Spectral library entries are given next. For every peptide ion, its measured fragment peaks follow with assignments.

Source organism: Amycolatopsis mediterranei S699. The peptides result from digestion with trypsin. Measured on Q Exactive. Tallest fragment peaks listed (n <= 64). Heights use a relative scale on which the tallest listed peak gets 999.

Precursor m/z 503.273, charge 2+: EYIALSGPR
70.066   70 <imm P>
72.081   105
85.011   26
86.097   664 <imm L/I>
92.017   38
102.055   26 <a1>
103.021   69
115.021   23
129.102   32
136.076   99 <imm Y>
143.118   26
157.133   21 <IA-CO internal>
160.042   37
171.113   70
175.119   80 <y1>
178.053   999
185.128   22 <IA internal>
189.173   20
191.672   20
197.128   28
208.761   42
208.784   55
210.025   246
234.992   115
247.107   34
249.162   23
265.118   145 <a2>
293.114   36 <b2>
329.193   23 <y3>
355.157   42
360.191   24
388.188   77 <b3-H2O>
412.037   25
416.225   202 <y4>
431.275   24
448.229   81
529.310   156 <y5>
563.255   72
600.344   292 <y6>
617.338   23
662.320   26
713.428   119 <y7>
719.343   88
834.373   57
891.385   99
Probability: 99%

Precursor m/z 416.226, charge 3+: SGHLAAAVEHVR
101.071   60
102.055   266 <imm E>
110.071   988 <imm H>
115.086   87 <AA-CO internal>
120.081   177
129.102   479
130.086   170
136.076   64
143.082   77 <AA internal>
143.117   534
147.113   261
157.134   83 <LA-CO internal>
173.129   166
175.119   564 <y1>
183.112   279
185.091   154
185.128   146 <LA internal>
185.165   73
187.144   83
197.128   78
200.139   62
206.127   234 <y3(2+)>
209.041   60
209.061   88
214.118   60 <AAA internal>
214.156   66
223.156   173 <HL-CO internal>
248.160   60
251.151   62 <HL internal>
258.145   82
261.642   144 <y4-H2O(2+)>
264.109   134 <b3-H2O>
274.187   273 <y2>
276.155   196
282.120   413 <b3>
298.178   62
320.180   75 <y5(2+)>
355.701   181 <y6(2+)>
357.223   61
368.208   80 <y10(3+)>
389.479   59
391.220   143 <y7(2+)>
395.205   151 <b4>
411.245   702 <y3>
425.203   67
426.737   148 <y8(2+)>
432.255   63
438.240   81
464.264   126
466.240   163 <b5>
522.275   207 <y4-H2O>
537.275   403 <b6>
540.287   999 <y4>
552.278   74
561.360   67
580.318   60 <y11(2+)>
590.302   81 <b7-H2O>
608.313   456 <b7>
618.856   144
639.356   386 <y5>
640.367   203
710.391   225 <y6>
781.432   139 <y7>
852.462   80 <y8>
Probability: 99%

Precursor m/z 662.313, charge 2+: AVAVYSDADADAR
99.056   52
110.072   23
129.102   74
130.065   22
132.081   42
136.075   204 <imm Y>
143.118   571 <a2>
152.184   11
171.113   636 <b2>
175.119   69 <y1>
178.053   54
185.092   25
186.126   12
187.087   94
197.129   72
204.134   81
208.911   30
210.025   51
230.129   99
235.143   40 <VY-CO internal>
242.149   895 <b3>
244.093   19
246.156   419 <y2>
246.183   18
251.102   13 <YS internal>
252.108   12
258.123   84
263.137   14 <VY internal>
270.181   17 <VAV internal>
289.156   14
304.162   19
313.223   169 <a4>
334.176   55 <AVY internal>
341.218   161 <b4>
344.209   18
360.190   16
361.183   16 <y3>
405.213   56
432.217   138 <y4>
492.208   24 <y9(2+)>
529.227   16
547.246   69 <y5>
604.329   23
609.295   23
612.302   15
618.282   214 <y6>
631.263   17
644.330   15
733.310   184 <y7>
757.326   16
758.378   19
802.328   20 <y8-H2O>
820.343   656 <y8>
855.423   15
873.428   20
960.468   164
965.382   21
983.406   999 <y9>
1082.474   233 <y10>
1153.512   233 <y11>
Probability: 99%

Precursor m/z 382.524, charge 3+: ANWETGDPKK
84.045   112 <imm E-H2O>
84.081   467 <imm K-NH3>
86.097   153
88.040   113 <imm D>
99.056   117
102.055   92 <imm E>
120.081   71
127.050   67
127.087   90
129.102   844 <y1-H2O>
130.065   639
130.086   235 <y1-NH3>
132.080   218
136.075   145
141.066   504
147.113   350 <y1>
152.034   89
154.086   152
158.060   154
158.092   132 <a2>
159.091   891 <imm W>
169.061   480 <b2-NH3>
170.060   341
171.149   73
175.119   160
177.629   118
178.622   80
185.092   72
186.087   301 <b2>
186.634   820 <y3(2+)>
197.128   132
208.971   66
214.087   82
216.102   201
225.101   68
226.155   831
244.164   145
256.106   66
273.134   150
274.103   76 <TGD internal>
275.207   240 <y2>
284.102   169
288.190   107
299.103   98
316.127   114
323.180   71 <y6(2+)>
327.142   67
339.128   66
345.223   119
354.249   70 <y3-H2O>
355.137   67 <b3-NH3>
372.260   999 <y3>
379.198   92
379.698   94
385.139   66
460.261   84
472.733   76
474.774   99
544.310   124 <y5>
545.309   146
645.354   253 <y6>
646.359   412
774.399   84 <y7>
775.398   198
Probability: 99%

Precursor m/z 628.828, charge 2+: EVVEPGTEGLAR
101.071   11
102.055   60 <a1>
129.102   41
130.086   25
131.082   15 <GT-CO internal>
136.075   20
147.113   32
155.082   32 <PG internal>
156.102   12
159.076   12 <GT internal>
173.092   36
173.128   83
175.119   72 <y1>
178.054   12
183.113   67
185.165   13
199.144   10 <VV internal>
201.089   20
201.123   373 <a2>
207.809   22
207.832   27
210.025   30
211.107   56 <b2-H2O>
229.118   459 <b2>
246.155   13 <y2>
258.145   23
259.097   11
272.172   115
282.181   49
289.186   11
294.145   41
310.176   103 <b3-H2O>
328.187   114 <b3>
349.149   11
352.197   10
358.159   15
391.712   62 <y8-H2O(2+)>
400.716   218 <y8(2+)>
416.261   101 <y4>
429.232   11 <a4>
457.229   37 <b4>
527.285   12
529.767   64
545.301   38 <y5>
579.780   12
580.292   13
646.349   37 <y6>
703.369   82 <y7>
740.384   10
759.381   13
782.411   13 <y8-H2O>
783.407   15
790.392   27
800.425   999 <y8>
826.475   12
888.412   26
911.455   44 <y9-H2O>
912.446   30 <y9-NH3>
929.467   159 <y9>
936.403   13
946.462   37
1028.532   154 <y10>
1058.529   53
1061.501   27
Probability: 99%